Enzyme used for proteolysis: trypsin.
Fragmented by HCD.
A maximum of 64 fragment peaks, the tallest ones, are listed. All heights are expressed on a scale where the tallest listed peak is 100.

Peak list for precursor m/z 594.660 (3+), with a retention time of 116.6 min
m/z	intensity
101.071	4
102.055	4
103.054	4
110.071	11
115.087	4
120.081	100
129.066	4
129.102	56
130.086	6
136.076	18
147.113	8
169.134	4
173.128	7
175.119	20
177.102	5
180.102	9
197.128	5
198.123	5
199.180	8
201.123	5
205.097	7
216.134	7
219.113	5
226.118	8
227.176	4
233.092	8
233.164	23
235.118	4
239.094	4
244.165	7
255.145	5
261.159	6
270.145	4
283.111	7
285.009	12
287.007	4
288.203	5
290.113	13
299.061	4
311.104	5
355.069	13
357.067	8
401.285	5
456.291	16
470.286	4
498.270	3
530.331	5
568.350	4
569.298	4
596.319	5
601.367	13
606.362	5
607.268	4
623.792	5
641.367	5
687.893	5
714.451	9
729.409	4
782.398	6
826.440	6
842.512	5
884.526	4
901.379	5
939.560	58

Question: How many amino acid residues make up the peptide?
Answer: Peptide length = 15 residues.

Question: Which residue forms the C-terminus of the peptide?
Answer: Arginine, R.

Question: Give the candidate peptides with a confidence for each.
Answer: FLM(ox)YGSKPQIAEIIR - 0.99

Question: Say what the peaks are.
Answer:
- 101.071: imm Q
- 102.055: imm E
- 120.081: imm F
- 136.076: imm Y
- 175.119: y1
- 198.123: int PQ-CO
- 199.180: int II-CO
- 216.134: int SK
- 226.118: int PQ
- 227.176: int II
- 233.164: a2
- 261.159: b2
- 283.111: int M(ox)Y-CO
- 288.203: y2
- 311.104: int M(ox)Y
- 401.285: y3
- 470.286: y8²⁺
- 530.331: y4
- 601.367: y5
- 606.362: y11²⁺
- 687.893: y12²⁺
- 714.451: y6
- 842.512: y7
- 939.560: y8

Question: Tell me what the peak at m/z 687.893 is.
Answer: Ion y12²⁺ is the peak at m/z 687.893: the last 12 residues (YGSKPQIAEIIR), charge 2+.